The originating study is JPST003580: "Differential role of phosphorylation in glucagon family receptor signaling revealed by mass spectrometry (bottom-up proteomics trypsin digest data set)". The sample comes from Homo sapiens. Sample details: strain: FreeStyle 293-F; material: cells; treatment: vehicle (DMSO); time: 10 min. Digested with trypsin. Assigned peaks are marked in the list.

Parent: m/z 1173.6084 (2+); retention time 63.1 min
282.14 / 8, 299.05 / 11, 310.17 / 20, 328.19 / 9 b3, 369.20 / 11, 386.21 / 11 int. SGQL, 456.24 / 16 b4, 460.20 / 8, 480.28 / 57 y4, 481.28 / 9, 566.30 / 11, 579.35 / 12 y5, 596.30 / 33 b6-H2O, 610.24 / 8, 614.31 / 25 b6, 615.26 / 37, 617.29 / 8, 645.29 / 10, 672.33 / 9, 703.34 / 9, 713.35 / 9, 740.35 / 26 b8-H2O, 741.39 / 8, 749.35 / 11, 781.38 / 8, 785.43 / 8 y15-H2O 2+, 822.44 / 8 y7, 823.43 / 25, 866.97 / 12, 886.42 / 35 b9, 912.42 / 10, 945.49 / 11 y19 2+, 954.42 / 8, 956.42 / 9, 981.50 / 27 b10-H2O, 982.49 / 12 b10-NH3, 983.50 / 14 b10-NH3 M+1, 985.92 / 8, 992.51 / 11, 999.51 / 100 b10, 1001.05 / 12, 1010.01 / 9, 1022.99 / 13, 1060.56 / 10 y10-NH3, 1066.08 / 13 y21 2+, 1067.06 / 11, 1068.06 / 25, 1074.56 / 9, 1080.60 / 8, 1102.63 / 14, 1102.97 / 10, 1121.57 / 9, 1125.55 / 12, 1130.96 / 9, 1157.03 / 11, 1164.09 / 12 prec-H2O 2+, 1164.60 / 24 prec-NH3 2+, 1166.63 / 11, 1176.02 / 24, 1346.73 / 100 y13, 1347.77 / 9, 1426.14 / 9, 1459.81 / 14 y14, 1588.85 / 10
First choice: DVLQSASGQLPATAALNEVGIYK as its M+1 isotope
Match probability: 90%
Mods: none
Share of listed intensity explained: 54%
Taxon: Homo sapiens
Precursor neutral mass: 2345.202 Da (M+1 peak)
Order taken from the database: D1-V2, S5-A6, S7-Q9, P11-L16, N17-E18, G20-K23